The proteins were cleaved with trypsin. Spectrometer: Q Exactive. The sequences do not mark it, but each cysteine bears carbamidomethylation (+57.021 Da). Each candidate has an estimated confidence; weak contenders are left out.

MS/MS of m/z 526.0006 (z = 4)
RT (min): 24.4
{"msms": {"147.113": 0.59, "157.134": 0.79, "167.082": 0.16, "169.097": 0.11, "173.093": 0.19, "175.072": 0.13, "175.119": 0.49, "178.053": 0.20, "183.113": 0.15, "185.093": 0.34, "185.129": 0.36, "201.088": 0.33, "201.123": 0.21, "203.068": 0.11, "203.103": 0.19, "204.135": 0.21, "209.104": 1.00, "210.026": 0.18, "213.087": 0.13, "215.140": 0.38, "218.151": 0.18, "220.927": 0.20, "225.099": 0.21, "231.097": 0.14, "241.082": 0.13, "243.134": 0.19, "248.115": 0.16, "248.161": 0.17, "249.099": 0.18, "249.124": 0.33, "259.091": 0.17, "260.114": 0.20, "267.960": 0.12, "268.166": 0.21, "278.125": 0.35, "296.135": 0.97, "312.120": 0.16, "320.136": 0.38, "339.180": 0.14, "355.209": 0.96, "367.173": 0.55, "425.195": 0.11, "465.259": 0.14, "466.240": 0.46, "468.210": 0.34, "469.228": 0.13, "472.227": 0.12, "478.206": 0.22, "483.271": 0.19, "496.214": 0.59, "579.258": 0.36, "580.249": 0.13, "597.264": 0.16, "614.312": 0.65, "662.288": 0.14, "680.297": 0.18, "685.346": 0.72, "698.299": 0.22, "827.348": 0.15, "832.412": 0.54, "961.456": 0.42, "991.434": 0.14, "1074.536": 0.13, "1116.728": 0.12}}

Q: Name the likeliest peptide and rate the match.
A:
* ASHAETTEEAIEFAMQHAK (99%)

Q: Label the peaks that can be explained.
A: 147.113 -> y(1), 157.134 -> int AI-CO, 173.093 -> int AE-CO, 185.093 -> int TT-H2O, 185.129 -> int AI, 201.088 -> int AE, 201.123 -> y(2)-NH3, 203.103 -> int TT, 209.104 -> int HA, 213.087 -> int ET-H2O, 215.140 -> int IE-CO, 218.151 -> y(2), 225.099 -> int SH, 231.097 -> int ET, 241.082 -> int EE-H2O, 243.134 -> int IE, 259.091 -> int EE, 278.125 -> b(3)-H2O, 296.135 -> b(3), 339.180 -> a(4), 355.209 -> y(3), 367.173 -> b(4), 465.259 -> y(4)-H2O, 466.240 -> y(4)-NH3, 472.227 -> y(8)-H2O^2, 478.206 -> b(5)-H2O, 483.271 -> y(4), 496.214 -> b(5), 579.258 -> b(6)-H2O, 597.264 -> b(6), 614.312 -> y(5), 680.297 -> b(7)-H2O, 685.346 -> y(6), 698.299 -> b(7), 827.348 -> b(8), 832.412 -> y(7), 961.456 -> y(8), 1074.536 -> y(9)

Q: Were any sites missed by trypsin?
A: No missed cleavages.

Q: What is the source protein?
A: Pyruvate kinase (GLYMA_20G024800, A0A0R4J631), residues 455 to 473 (other genes whose proteins hold it: 2).

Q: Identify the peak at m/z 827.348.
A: m/z 827.348 is identified as b(8), representing the first 8 residues (ASHAETTE), charge 1+.